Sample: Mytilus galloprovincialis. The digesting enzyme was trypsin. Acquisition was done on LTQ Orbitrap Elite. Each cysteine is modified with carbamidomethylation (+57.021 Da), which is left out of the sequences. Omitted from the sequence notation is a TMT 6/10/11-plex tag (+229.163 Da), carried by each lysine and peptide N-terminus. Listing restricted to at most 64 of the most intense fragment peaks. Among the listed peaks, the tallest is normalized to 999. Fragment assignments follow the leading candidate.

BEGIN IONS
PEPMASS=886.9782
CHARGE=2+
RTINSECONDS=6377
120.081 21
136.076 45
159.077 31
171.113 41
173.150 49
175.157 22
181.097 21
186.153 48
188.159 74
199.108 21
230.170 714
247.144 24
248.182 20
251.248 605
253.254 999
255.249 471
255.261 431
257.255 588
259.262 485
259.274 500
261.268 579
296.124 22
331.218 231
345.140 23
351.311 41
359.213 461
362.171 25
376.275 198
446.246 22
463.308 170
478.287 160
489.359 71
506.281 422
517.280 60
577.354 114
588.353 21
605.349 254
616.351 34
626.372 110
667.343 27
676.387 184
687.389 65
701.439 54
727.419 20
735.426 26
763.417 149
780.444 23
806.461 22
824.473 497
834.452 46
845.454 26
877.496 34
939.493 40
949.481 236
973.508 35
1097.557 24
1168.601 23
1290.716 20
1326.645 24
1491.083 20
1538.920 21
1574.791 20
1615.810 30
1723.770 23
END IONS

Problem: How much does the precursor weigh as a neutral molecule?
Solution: Subtract 1.00728 from the m/z and multiply the result by 2: 1771.942 Da.

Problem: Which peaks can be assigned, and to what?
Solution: y_1 +K 376.28 | y_2 +S 463.31 | y_3 +Y 626.37 | y_4 +T 727.42 | y_5 +P 824.47 | y_6 +D 939.49 | y_8 +SA 1097.56 | y_9 +A 1168.60 | b_1 +E 359.21 | b_2 +F 506.28 | b_3 +V 605.35 | b_4 +A 676.39 | b_5 +S 763.42 | b_6 +A 834.45 | b_7 +D 949.48 | y_5-H2O 806.46 | a_1 331.22 | a_2 478.29 | a_3 577.35 | a_5 735.43 | internal ASAD 345.14 | internal PTY 362.17 | immonium F 120.08 | immonium Y 136.08 | tag ion 230.17

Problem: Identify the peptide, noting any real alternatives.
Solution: EFVASADPTYSK [0.99]